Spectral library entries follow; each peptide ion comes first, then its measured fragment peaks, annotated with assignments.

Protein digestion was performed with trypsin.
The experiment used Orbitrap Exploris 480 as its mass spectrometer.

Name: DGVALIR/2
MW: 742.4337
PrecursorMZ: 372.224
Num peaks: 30
127.0501 2
129.1022 4
143.1177 7 VA-CO internal
145.0606 3 a2
147.1128 1
156.1132 1
157.1334 2 AL-CO internal
171.1128 2 VA internal
173.0556 7 b2
175.1189 10 y1
185.1284 3 AL internal
209.0922 1
226.1188 6
244.1295 3 a3
254.1141 1 b3-H2O
260.1974 1
271.1768 6 y2-NH3
272.1244 5 b3
288.2032 7 y2
314.1711 2
359.2655 1
384.2597 1 y3-NH3
401.2868 19 y3
455.2958 3 y4-NH3
472.3235 100 y4
474.2915 1
571.3922 10 y5
573.3579 5
628.4141 3 y6
638.3985 2
Match probability: 99%